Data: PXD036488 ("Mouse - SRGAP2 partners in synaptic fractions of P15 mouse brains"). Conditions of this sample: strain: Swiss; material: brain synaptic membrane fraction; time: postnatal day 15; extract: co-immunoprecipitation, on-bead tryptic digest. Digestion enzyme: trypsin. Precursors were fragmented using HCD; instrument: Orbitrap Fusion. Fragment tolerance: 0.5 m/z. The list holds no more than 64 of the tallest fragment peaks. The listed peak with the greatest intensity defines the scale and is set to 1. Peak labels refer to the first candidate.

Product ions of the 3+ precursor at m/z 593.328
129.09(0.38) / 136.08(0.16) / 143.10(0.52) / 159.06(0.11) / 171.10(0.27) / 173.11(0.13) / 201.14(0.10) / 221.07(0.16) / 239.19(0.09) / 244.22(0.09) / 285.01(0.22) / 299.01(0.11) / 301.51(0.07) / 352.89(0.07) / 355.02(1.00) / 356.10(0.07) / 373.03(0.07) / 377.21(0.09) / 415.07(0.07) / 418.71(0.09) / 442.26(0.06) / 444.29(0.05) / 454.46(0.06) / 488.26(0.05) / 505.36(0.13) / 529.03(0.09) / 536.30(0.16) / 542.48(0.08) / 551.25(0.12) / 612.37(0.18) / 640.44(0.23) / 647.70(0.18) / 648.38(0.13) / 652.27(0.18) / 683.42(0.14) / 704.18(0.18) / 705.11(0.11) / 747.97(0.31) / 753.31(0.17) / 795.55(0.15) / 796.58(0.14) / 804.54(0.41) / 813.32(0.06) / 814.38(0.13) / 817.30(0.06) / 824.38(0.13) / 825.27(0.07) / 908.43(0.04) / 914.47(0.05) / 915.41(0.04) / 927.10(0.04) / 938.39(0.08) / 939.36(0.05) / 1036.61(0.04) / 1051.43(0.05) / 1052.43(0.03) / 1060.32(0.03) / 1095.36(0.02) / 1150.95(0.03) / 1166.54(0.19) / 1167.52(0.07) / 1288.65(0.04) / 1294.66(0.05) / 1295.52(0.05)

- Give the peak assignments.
  y1-H2O (129.09) | a2 (143.10) | b2 (171.10) | y3 (377.21) | y4-NH3 (488.26) | y4 (505.36) | b6 (612.37) | y11²⁺ (647.70) | y5 (652.27) | y12²⁺ (704.18) | y13²⁺ (747.97) | y6 (753.31) | y14-H2O²⁺ (795.55) | y14²⁺ (804.54) | y7 (824.38) | y7 isotope (825.27) | y8 (938.39) | y8 isotope (939.36) | y9 (1051.43) | y9 isotope (1052.43) | y10 (1166.54) | y10 isotope (1167.52) | y11 (1294.66) | y11 isotope (1295.52)

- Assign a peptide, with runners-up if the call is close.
  AVISIKDLNATFQTEK (0.99)

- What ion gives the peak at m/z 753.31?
  m/z 753.31, ion y6, the last 6 residues (TFQTEK), charge 1+.

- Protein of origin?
  Arf-GAP with dual PH domain-containing protein 2 (Adap2, Q8R2V5), residues 176 to 191.